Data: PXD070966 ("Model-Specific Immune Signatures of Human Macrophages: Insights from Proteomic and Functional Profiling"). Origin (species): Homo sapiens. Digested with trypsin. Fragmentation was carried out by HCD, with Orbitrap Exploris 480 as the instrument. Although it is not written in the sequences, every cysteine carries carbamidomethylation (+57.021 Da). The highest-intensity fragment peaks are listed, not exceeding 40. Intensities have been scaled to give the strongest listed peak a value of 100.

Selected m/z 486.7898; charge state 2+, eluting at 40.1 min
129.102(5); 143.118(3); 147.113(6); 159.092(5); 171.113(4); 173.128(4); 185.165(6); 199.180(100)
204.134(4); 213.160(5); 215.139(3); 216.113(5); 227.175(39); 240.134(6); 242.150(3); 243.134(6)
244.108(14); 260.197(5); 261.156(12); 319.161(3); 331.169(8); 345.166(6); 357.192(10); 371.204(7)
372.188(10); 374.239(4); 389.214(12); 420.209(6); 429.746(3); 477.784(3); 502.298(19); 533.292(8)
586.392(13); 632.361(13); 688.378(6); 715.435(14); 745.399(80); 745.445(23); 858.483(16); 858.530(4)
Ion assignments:
129.10 → y1-H2O
147.11 → y1
240.13 → b3-H2O
260.20 → y2
374.24 → y3
477.78 → prec-H2O(2+)
586.39 → y5
715.44 → y6
Sequence: GSLEVLNLK [good, 90%]
Molecular formula: C43H77N11O14
Theoretical neutral mass: 971.5651 Da
Precursor mass error: -0.1 ppm
Source protein: Ribosome maturation protein SBDS (SBDS, Q9Y3A5)
Residues: 232-240
Likely also present: LLGWIQNK [z=2] - b2 227.18, y2 261.16, y3 389.21, y4 502.30, y5 688.38, y6 745.40, y7 858.48